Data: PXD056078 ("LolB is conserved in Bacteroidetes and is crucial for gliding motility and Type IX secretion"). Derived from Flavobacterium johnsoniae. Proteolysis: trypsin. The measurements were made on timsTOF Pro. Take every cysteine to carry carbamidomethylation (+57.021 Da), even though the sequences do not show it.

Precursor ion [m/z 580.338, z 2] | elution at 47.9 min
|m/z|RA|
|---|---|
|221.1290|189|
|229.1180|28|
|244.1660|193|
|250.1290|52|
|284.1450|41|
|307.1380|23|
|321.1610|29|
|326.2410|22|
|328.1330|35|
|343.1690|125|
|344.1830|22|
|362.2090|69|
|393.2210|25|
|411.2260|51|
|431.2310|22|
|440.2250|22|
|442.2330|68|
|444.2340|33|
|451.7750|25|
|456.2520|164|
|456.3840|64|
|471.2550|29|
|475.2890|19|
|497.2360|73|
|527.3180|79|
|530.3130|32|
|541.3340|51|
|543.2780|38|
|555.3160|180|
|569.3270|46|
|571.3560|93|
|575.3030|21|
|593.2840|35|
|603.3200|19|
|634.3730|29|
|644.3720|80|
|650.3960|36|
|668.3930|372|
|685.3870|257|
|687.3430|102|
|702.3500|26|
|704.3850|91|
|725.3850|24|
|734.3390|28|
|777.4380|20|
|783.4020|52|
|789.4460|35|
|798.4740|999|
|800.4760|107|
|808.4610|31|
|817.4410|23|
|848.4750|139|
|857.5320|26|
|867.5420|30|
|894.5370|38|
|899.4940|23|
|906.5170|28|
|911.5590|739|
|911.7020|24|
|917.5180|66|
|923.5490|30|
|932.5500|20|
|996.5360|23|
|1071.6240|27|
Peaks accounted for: a2 = 221.1290 | internal DL = 229.1180 | y2 = 244.1660 | b3 = 362.2090 | internal NDLV = 442.2330 | b4 = 475.2890 | y5 = 571.3560 | y6 = 685.3870 | b6-NH3 = 687.3430 | y7 = 798.4740 | b7 = 817.4410 | y8-NH3 = 894.5370 | b8-NH3 = 899.4940 | y8 = 911.5590 | b9-NH3 = 996.5360
Interpretation: TFILNDLVPK (confident)
Mods: none
Monoisotopic mass: 1158.6649 Da
Matched intensity: 52%
Protein match: SSD domain-containing protein (SAMN05444388_111102, A0A1M5TET7)
Location: 189-198
Organism: Flavobacterium johnsoniae
Precursor neutral mass: 1158.661 Da
Order not fixed by the main ion series: T1-F2, D6-L7, P9-K10